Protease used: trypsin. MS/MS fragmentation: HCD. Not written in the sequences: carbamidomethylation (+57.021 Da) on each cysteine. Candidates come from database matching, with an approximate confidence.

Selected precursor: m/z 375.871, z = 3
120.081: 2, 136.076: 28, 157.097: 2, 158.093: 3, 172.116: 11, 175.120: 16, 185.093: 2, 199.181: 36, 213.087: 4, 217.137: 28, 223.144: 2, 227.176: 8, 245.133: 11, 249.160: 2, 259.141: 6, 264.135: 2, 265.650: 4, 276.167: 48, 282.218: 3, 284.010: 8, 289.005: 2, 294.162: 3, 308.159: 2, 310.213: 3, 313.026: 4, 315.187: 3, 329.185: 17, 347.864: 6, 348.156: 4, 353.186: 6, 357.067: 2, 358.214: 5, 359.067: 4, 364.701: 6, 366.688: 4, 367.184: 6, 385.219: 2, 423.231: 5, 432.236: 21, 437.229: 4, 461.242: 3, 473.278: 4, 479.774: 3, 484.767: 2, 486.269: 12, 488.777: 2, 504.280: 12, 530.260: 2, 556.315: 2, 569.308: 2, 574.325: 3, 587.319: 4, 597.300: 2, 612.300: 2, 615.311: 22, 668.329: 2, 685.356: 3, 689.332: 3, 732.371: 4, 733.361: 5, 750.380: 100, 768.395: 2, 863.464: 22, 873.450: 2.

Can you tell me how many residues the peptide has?
Peptide length = 9 residues.

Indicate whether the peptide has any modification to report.
No, none to report.

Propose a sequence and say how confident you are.
MLLYTEVTR [almost certain]

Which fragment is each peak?
m/z 175.12: y1
m/z 276.17: y2
m/z 504.28: y4
m/z 768.40: y6
m/z 245.13: b2
m/z 358.21: b3
m/z 158.09: y1-NH3
m/z 259.14: y2-NH3
m/z 486.27: y4-H2O
m/z 587.32: y5-H2O
m/z 294.16: y5-H2O²⁺
m/z 750.38: y6-H2O
m/z 863.46: y7-H2O
m/z 432.24: y7-H2O²⁺
m/z 488.78: y8-H2O²⁺
m/z 733.36: b6-H2O
m/z 217.14: a2
m/z 199.18: int LL-CO
m/z 227.18: int LL
m/z 136.08: immonium Y

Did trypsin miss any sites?
The peptide contains none.